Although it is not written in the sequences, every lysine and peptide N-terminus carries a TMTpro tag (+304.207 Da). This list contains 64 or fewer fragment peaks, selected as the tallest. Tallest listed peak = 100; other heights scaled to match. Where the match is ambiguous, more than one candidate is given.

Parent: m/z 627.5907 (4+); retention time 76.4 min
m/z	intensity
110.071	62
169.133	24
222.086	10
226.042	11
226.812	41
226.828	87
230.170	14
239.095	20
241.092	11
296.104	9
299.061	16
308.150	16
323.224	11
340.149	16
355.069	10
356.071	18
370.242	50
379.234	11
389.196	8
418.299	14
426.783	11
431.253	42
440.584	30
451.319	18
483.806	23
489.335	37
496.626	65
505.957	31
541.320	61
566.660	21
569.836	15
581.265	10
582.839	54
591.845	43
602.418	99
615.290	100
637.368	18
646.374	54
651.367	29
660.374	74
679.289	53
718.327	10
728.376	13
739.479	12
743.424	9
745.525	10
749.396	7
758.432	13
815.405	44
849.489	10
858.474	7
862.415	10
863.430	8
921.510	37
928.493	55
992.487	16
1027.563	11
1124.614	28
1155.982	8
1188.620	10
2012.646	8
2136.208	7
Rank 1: IAIHLNDTHPVLSIPEMM(+15.99)R
ID confidence: tentative
Other candidates: IAIHLNDTHPVLSIPEM(+15.99)MR [tentative]
Precursor neutral mass: 2506.334 Da
Peak assignments, taking the likeliest candidate: 679.29 (y5); 340.15 (y5++); 992.49 (y8); 1188.62 (y10); 418.30 (b1); 489.34 (b2); 602.42 (b3); 739.48 (b4); 370.24 (b4++); 426.78 (b5++); 483.81 (b6++); 541.32 (b7++); 591.85 (b8++); 660.37 (b9++); 440.58 (b9+++); 758.43 (b11++); 505.96 (b11+++); 389.20 (y3-CH4SO); 615.29 (y5-CH4SO); 308.15 (y5-CH4SO++); 728.38 (y6-CH4SO); 815.41 (y7-CH4SO); 928.49 (y8-CH4SO); 1027.56 (y9-CH4SO); 1124.61 (y10-CH4SO); 582.84 (b8-H2O++); 651.37 (b9-H2O++); 849.49 (b13-H2O++); 110.07 (imm H)

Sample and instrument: The enzyme used for digestion was trypsin. The measurements were made on Orbitrap Fusion Lumos.